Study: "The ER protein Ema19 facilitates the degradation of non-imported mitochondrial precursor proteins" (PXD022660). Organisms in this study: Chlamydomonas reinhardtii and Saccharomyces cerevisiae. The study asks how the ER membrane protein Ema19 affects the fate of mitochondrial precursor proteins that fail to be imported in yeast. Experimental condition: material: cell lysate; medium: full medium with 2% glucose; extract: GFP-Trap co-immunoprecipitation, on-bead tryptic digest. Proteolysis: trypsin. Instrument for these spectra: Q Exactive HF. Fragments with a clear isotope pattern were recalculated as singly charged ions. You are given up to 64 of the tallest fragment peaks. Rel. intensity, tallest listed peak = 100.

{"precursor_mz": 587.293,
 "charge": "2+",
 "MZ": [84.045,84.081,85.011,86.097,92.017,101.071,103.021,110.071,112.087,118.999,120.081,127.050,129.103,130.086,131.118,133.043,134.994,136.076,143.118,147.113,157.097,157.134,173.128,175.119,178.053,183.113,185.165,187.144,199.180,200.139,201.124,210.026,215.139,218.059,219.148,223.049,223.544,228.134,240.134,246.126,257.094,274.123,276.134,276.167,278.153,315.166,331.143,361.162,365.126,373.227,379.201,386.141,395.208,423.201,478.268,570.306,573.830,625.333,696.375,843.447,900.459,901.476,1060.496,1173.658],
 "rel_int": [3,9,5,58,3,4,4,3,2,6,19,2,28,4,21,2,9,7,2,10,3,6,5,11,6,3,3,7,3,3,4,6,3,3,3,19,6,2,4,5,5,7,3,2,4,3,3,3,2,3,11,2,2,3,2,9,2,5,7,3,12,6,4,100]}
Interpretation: LC(+57.02)GFAFVTMK (99%)
Elemental formula: C54H84N12O13S2
Calculated monoisotopic mass: 1172.5722 Da
Share of listed intensity explained: 40%
Cleavages seen: 9 of 9
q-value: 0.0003
Protein match: Nucleolar protein 4 (NOP4, P37838)
Residues: 187-196
Protein's organism: Saccharomyces cerevisiae
Observed mass: 1172.571 Da
Ions assigned: 86.097 Imm-L/I | 129.103 y(1)-H2O+ | 120.081 Imm-F | 900.459 y(8)+ | 379.201 y(3)+ | 147.113 y(1)+ | 84.081 Imm-K-NH3 | 696.375 y(6)+ | 274.123 b(2)+ | 625.333 y(5)+ | 246.126 a(2)+ | 278.153 y(2)+ | 130.086 y(1)-NH3+ | 1060.496 y(9)+ | 276.134 internal GFA | 423.201 internal GFAF | 331.143 b(3)+ | 843.447 y(7)+ | 365.126 internal C(+57.02)GF | 133.043 Imm-C(cam) | 478.268 y(4)+